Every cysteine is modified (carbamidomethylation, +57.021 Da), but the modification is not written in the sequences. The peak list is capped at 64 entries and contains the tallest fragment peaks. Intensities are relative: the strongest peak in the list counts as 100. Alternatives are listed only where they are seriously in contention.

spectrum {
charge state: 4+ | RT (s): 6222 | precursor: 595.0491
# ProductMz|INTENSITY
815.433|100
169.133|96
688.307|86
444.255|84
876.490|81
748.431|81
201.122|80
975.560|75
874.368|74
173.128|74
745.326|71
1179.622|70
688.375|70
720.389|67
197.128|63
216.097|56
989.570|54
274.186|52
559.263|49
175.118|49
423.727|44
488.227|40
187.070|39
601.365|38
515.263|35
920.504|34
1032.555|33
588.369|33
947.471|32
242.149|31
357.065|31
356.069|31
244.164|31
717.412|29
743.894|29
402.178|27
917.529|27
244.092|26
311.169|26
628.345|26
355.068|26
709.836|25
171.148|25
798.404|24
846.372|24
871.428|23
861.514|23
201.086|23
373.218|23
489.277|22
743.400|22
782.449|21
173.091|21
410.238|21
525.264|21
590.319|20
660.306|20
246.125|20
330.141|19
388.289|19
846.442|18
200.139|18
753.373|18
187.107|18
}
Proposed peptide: MRAEAEGEQPVFDSLEAELKK
Probability correct: 99%
Could also be: none
Modifications: none | Formula: C102H165N27O36S | Monoisotopic mass: 2376.1631 Da | Precursor mass error: +1.8 ppm | Explained intensity: 27% | Backbone bonds with an ion: 12 of 20 | Protein match: Plectin b (LOC115567390, A0A671WSJ2) | Order not fixed by the main ion series: M1-E4, P10-V11, S14-L15, A17-E18, L19-K21
Peak labels: 388.29 is y3 | 488.23 is b4 | 559.26 is b5 | 588.37 is y5 | 590.32 is y10++ | 688.31 is b6 | 688.38 is y12++ | 717.41 is y6 | 743.40 is y13-H2O++ | 743.89 is y13-NH3++ | 745.33 is b7 | 846.37 is a8 | 874.37 is b8 | 917.53 is y8 | 1032.56 is y9 | 1179.62 is y10

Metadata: Organism of origin: Sparus aurata. The sample: material: skin mucus; treatment: hypoxia. The enzyme used for digestion was trypsin. Measured on Q Exactive.